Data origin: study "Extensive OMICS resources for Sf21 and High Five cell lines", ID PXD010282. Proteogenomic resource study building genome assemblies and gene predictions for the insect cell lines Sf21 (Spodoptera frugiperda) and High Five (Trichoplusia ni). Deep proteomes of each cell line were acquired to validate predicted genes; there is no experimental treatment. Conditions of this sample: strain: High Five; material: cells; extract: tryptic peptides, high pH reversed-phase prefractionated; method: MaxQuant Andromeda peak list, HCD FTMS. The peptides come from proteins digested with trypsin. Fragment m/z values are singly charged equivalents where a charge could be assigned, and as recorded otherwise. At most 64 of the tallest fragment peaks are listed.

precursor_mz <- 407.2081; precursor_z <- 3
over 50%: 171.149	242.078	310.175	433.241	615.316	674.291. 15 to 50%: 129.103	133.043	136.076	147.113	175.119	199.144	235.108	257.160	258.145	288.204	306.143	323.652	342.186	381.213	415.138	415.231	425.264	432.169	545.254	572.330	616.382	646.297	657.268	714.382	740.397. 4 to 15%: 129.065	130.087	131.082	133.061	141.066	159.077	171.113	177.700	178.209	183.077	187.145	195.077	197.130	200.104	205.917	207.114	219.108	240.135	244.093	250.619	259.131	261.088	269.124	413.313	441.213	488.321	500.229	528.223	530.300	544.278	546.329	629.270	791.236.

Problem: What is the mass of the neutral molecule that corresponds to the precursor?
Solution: 1218.602 Da, i.e. (m/z − 1.00728) × 3.

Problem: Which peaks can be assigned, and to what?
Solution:
- 674.29: b5
- 433.24: y4
- 129.10: y1-H2O
- 415.14: b3-NH3
- 432.17: b3
- 657.27: b5-NH3
- 258.15: y2-NH3
- 147.11: y1
- 415.23: y4-H2O
- 545.25: b4
- 257.16: y2-H2O
- 133.04: a1
- 546.33: y5
- 130.09: y1-NH3
- 528.22: b4-NH3
- 530.30: y9^2

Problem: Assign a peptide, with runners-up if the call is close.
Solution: C(cam)DRLEIGTQK (prob. 0.99)

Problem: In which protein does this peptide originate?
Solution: SFRICE_008314 (SFRICE_008314, A0A2H1WAL2, Spodoptera frugiperda), residues 99 to 108; number of other genes with the same peptide: 2.

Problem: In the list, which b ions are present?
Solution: b3, b4 and b5.